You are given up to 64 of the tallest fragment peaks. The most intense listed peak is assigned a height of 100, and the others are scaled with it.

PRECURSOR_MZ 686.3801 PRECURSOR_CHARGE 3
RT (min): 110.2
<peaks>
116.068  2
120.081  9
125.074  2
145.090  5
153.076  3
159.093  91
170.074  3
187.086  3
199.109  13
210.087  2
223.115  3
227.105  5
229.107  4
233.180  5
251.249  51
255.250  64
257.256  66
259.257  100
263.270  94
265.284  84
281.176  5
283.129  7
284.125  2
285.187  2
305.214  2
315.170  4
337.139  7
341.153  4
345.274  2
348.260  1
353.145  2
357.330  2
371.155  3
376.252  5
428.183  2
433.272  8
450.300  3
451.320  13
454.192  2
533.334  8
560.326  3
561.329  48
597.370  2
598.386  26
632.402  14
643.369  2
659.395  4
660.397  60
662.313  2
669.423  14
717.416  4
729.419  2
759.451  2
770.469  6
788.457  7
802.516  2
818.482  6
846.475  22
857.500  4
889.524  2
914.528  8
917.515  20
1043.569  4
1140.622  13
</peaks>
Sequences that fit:
* (tmtpro)-AGQVWAPEGSTAFK(tmtpro)	secure, 99%
Elemental formula: C82[13C]14H147N19[15N]4O26
Mass error: -2.6 ppm
Cleavages seen: 13 of 13
Protein match: Mannosyltransferase (Alg9, A0A8C2MBQ4)
Location: 56-69
Residues the ladder does not order: none
Annotation:
y(1): 451.32
y(2): 598.39
y(3): 669.42
y(4): 770.47
y(5): 857.50
y(6): 914.53
y(7): 1043.57
y(8): 1140.62
b(1): 376.25
b(2): 433.27
b(3): 561.33
b(4): 660.40
b(5): 846.48
b(6): 917.52
b(4)-NH3: 643.37
a(1): 348.26
a(3): 533.33
a(4): 632.40
a(5): 818.48
a(6): 889.52
internal-PEG: 284.13
internal-PEGS: 371.16
immonium F: 120.08
immonium W: 159.09
cleaved tag: 305.21

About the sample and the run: The sample was prepared from Cricetulus griseus. Sample details: run type: fraction series; strain: CHO-K1 GS; material: cells; extract: tryptic peptides, high pH reversed-phase fraction; fraction: fraction 3. enzyme=trypsin. Instrument = timsTOF Pro.